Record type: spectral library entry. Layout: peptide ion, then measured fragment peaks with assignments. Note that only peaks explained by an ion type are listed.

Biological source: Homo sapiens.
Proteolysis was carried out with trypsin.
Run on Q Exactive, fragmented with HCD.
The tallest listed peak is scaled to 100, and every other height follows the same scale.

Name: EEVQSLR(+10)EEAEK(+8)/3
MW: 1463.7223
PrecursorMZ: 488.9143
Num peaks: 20
101.0710 33 Imm-Q
102.0551 70 a1
137.1159 100 y1-H2O
155.1264 95 y1
231.0964 30 a2
241.0812 35 b2-H2O
259.0911 12 b2
266.1582 26 y2-H2O
284.1676 9 y2
340.1494 9 b3-H2O
355.2051 14 y3
446.7434 10 y7²⁺
484.2482 4 y4
545.2827 26 y9-H2O²⁺
545.7766 71 y9-NH3²⁺
554.2890 47 y9²⁺
603.8226 32 y10²⁺
613.2890 4 y5
852.4360 7 b7
979.5060 18 y8
Confidence: secure, 99%

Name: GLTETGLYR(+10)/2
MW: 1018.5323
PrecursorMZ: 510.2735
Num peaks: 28
102.0550 20 Imm-E
136.0752 18 Imm-Y
143.1174 100 a2
159.0758 3 internal TG
171.1121 35 b2
185.1267 27 y1
197.1277 3 internal LT-H2O
203.1019 26 internal TE-CO
213.0863 17 internal TE-H2O
215.1382 4 internal LT
231.0967 20 internal TE
254.1489 14 b3-H2O
270.1073 4 internal ETG-H2O
272.1598 12 b3
288.1172 2 internal ETG
314.1333 3 internal TET-H2O
332.1436 1 internal TET
348.1890 12 y2
383.1911 5 b4-H2O
416.2136 8 y7-H2O²⁺
461.2715 7 y3
484.2375 4 b5-H2O
518.2943 44 y4
619.3408 81 y5
730.3734 9 y6-H2O
748.3825 37 y6
831.4186 9 y7-H2O
849.4299 50 y7
Confidence: secure, 99%

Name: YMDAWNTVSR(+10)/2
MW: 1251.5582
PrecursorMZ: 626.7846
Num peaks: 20
104.0530 6 Imm-M
136.0755 100 Imm-Y
159.0914 14 Imm-W
185.1271 30 y1
267.1155 65 a2
272.1586 12 y2
295.1100 9 b2
318.1107 5 internal MDA
371.2269 6 y3
410.1370 21 b3
472.2733 9 y4
569.2894 3 y5-NH3
586.3199 23 y5
772.3945 30 y6
843.4340 28 y7
940.4464 2 y8-H2O
941.4271 2 y8-NH3
958.4587 55 y8
1089.4922 8 y9
1090.4962 9 y9 isotope
Confidence: secure, 99%